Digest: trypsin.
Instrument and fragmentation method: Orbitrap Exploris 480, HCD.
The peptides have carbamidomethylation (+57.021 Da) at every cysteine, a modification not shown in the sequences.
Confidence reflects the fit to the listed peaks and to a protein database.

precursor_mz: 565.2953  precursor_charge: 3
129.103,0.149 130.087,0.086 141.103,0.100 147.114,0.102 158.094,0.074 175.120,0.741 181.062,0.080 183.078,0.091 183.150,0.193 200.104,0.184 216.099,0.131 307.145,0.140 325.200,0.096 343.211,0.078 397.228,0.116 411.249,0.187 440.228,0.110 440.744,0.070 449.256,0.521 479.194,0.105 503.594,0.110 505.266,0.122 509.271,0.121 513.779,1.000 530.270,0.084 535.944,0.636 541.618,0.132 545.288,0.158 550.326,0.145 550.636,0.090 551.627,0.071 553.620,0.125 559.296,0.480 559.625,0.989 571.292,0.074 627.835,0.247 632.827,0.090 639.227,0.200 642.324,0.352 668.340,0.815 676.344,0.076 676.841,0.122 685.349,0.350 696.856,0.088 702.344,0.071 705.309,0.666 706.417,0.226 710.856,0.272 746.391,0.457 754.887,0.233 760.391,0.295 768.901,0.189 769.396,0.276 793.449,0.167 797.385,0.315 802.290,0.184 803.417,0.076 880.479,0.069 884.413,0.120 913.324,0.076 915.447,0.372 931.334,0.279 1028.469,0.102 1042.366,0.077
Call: APRDLDESSGVRHVR (99%)
Mods: none
Monoisotopic mass: 1692.8656 Da
Mass error: -0.9 ppm
Matched intensity: 62%
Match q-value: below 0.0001
Observed mass: 1692.864 Da
Matched peaks: 175.120 = y1 | 411.249 = y3 | 449.256 = y8 2+ | 513.779 = y9 2+ | 571.292 = y10 2+ | 627.835 = y11 2+ | 685.349 = y12 2+ | 509.271 = y13 3+ | 541.618 = y14 3+ | 325.200 = b3 | 440.228 = b4 | 668.340 = b6 | 797.385 = b7 | 884.413 = b8 | 1028.469 = b10 | 642.324 = b12 2+ | 710.856 = b13 2+ | 760.391 = b14 2+ | 158.094 = y1-NH3 | 550.326 = y4-NH3 | 706.417 = y6-NH3 | 793.449 = y7-NH3 | 397.228 = y7-NH3 2+ | 880.479 = y8-NH3 | 440.744 = y8-NH3 2+ | 505.266 = y9-NH3 2+ | 676.344 = y12-H2O 2+ | 676.841 = y12-NH3 2+ | 754.887 = y13-NH3 2+ | 803.417 = y14-NH3 2+ | 702.344 = b13-NH3 2+ | 141.103 = a2 | 559.296 = prec-H2O 3+ | 559.625 = prec-NH3 3+